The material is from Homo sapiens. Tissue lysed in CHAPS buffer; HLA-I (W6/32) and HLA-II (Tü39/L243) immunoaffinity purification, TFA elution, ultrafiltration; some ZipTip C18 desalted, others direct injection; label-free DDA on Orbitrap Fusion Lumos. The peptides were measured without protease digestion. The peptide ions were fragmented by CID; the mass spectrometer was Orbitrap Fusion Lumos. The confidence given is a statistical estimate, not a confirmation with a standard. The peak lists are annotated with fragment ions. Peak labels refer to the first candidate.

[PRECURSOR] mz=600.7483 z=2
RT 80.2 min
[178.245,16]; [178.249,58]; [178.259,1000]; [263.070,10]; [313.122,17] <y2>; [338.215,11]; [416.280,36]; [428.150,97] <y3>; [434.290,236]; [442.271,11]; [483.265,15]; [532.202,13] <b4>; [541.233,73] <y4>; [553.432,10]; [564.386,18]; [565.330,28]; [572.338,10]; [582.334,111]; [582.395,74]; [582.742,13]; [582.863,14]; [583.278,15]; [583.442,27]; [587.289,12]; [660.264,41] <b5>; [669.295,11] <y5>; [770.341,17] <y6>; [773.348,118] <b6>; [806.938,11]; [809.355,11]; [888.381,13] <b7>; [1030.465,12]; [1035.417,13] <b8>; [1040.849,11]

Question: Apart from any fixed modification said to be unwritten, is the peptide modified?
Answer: Yes, list oxidation on M8.

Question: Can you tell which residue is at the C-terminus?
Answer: Phenylalanine [F].

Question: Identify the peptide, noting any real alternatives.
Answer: DEWTQLDM(+15.99)F (prob. 0.99)

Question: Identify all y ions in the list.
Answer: y2, y3, y4, y5 and y6.

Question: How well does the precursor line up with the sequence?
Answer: Using the theoretical m/z of 600.7475, one obtains an error of +1.3 ppm.

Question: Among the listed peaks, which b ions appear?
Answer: b4, b5, b6, b7 and b8.

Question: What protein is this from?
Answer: L-aminoadipate-semialdehyde dehydrogenase-phosphopantetheinyl transferase (AASDHPPT, Q9NRN7), residues 165 to 173.